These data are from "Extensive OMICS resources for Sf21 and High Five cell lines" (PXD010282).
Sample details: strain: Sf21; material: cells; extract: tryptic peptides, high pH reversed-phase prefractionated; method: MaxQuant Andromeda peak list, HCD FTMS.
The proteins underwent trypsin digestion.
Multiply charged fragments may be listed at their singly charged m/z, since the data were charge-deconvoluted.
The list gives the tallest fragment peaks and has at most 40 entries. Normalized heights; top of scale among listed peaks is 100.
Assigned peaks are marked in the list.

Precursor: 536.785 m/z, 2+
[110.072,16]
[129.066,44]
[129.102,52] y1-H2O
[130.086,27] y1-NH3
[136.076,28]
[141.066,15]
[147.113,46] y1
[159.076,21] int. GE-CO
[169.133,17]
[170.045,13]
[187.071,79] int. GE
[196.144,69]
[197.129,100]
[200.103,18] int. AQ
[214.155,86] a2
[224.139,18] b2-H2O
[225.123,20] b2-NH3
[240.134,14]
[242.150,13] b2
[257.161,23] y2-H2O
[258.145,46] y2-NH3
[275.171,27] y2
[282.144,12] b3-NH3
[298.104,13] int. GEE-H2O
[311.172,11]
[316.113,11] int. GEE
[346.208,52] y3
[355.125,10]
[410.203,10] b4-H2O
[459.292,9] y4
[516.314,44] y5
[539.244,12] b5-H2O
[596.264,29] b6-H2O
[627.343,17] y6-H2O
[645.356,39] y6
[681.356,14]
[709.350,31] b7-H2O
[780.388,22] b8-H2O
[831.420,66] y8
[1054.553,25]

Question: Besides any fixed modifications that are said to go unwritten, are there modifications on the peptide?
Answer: None to report.

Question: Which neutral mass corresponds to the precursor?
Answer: Mass (neutral) 1071.555 Da, computed as (m/z − 1.00728) × 2.

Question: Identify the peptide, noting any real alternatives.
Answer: QIGEEGLAQK
Chance of being right: 99%

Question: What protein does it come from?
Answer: Uncharacterized protein C05D11.1-like (LOC118273517, A0A9R0EU95, Spodoptera frugiperda), residues 479 to 488; the same sequence is also encoded elsewhere (other genes: 1).

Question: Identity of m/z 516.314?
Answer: m/z 516.314 represents y5, namely the last 5 residues (GLAQK), charge 1+.

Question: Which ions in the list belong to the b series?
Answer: b2.

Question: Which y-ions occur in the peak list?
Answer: y1, y2, y3, y4, y5, y6 and y8.